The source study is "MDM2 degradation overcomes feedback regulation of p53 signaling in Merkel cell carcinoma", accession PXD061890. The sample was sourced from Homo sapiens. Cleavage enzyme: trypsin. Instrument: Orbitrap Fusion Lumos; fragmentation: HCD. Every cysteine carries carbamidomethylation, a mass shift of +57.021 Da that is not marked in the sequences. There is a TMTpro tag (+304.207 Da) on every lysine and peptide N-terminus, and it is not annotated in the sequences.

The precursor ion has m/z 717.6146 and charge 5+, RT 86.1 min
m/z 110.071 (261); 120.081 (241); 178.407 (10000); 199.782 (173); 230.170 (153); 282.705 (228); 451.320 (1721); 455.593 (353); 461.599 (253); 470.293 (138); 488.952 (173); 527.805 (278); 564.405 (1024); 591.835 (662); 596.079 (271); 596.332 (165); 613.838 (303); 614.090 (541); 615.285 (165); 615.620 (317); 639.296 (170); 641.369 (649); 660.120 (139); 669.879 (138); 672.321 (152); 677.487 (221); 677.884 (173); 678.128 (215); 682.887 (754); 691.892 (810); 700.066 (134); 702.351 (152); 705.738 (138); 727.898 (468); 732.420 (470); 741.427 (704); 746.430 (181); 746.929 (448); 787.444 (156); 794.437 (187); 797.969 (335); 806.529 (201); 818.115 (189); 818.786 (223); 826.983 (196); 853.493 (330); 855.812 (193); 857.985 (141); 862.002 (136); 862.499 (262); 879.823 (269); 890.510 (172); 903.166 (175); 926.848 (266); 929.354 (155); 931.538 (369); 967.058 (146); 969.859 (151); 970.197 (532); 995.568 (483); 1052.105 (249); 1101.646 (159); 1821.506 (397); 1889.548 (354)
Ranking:
* SKDDQVTVIGAGVTLHEALAAAELLK with a sodium ion in place of a proton (+21.982 Da) (unlocalised), probability 90%
Precursor neutral mass: 3583.037 Da
Labelled peaks: 451.320 = y1, 564.405 = y2, 282.705 = y2++, 677.487 = y3, 806.529 = y4, 746.430 = y11++, 853.493 = y13++, 931.538 = y15++, 967.058 = y16++, 995.568 = y17++, 1052.105 = y18++, 1101.646 = y19++, 470.293 = b3++, 527.805 = b4++, 591.835 = b5++, 641.369 = b6++, 691.892 = b7++, 741.427 = b8++, 797.969 = b9++, 862.002 = b11++, 890.510 = b12++, 794.437 = b17+++, 818.115 = b18+++, 855.812 = b19+++, 903.166 = b21+++, 926.848 = b22+++, 969.859 = b23+++, 682.887 = b7-H2O++, 732.420 = b8-H2O++, 110.071 = Imm-H, 862.499 = b11++ 13C